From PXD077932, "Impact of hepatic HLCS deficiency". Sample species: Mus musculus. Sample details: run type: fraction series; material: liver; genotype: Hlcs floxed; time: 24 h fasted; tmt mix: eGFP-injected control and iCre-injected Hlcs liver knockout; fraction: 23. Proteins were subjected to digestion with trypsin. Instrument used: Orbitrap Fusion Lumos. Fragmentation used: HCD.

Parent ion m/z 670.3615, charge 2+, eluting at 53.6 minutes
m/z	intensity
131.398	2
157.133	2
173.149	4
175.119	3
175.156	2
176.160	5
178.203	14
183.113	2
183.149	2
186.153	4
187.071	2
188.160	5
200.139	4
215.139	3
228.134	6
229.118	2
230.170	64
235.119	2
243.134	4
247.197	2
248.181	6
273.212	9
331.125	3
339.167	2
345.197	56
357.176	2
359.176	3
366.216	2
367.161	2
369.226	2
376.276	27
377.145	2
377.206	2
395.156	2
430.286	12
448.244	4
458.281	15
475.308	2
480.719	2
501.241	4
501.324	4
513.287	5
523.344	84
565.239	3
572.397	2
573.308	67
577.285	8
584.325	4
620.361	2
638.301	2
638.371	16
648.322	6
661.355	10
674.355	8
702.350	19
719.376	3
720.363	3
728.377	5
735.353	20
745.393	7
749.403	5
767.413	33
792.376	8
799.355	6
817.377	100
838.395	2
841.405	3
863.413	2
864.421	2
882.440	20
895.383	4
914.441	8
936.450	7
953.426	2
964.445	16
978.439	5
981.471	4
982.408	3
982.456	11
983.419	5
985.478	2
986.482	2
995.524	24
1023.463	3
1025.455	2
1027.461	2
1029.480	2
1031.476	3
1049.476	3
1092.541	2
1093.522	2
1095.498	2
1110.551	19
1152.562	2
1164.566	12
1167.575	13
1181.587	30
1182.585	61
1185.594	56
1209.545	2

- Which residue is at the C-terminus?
  It is lysine (K).

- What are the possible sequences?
  * [TMT6plex]-DIDEDFK[TMT6plex] | 0.99

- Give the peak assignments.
  376.276 y1 +K[TMT6plex], 523.344 y2 +F, 638.371 y3 +D, 767.413 y4 +E, 882.440 y5 +D, 995.524 y6 +I, 345.197 b1 +[TMT6plex]-D, 458.281 b2 +I, 573.308 b3 +D, 702.350 b4 +E, 817.377 b5 +D, 964.445 b6 +F, 620.361 y3-H2O, 749.403 y4-H2O, 430.286 a2, 674.355 a4, 936.450 a6, 661.355 prec-H2O(2+), 229.118 ID internal, 230.170 tag ion

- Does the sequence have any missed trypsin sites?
  It has none.

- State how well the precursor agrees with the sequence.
  The expected m/z is 670.3609, making the error +0.9 ppm.